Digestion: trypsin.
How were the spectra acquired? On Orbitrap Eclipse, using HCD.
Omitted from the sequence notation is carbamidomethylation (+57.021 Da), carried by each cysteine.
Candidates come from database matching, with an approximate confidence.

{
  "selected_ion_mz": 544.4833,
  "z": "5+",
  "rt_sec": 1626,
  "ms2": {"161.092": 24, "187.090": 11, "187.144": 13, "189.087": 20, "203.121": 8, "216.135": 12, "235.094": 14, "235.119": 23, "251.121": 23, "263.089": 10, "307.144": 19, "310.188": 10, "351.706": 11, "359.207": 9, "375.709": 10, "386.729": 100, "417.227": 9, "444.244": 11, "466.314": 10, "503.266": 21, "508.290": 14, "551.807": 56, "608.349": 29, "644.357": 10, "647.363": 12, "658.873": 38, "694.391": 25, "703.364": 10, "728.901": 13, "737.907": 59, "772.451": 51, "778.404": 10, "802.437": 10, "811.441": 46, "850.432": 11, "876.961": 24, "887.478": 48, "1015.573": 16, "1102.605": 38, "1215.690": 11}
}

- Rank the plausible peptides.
  STPHGKQVMMFSATLSKDIRPVCK, 99%

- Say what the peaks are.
  a2+ 161.092, b2+ 189.087, internal SK 216.135, internal MM-CO 235.094, internal PH 235.119, internal MM 263.089, y2+ 307.144, y6++ 386.729, y7++ 444.244, internal IRPV 466.314, y4+ 503.266, y8++ 508.290, y9++ 551.807, y10++ 608.349, internal PHGKQV 647.363, y11++ 658.873, y12++ 694.391, y13-H2O++ 728.901, y13++ 737.907, y6+ 772.451, y14-H2O++ 802.437, y14++ 811.441, y15++ 876.961, y7+ 887.478, y8+ 1015.573, y9+ 1102.605, y10+ 1215.690

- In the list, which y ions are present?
  y2, y4, y6, y7, y8, y9, y10, y11, y12, y13, y14 and y15.

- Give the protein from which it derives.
  ATP-dependent RNA helicase WM6 (Hel25E, Q27268), residues 214 to 237; number of other genes with the same peptide: 1.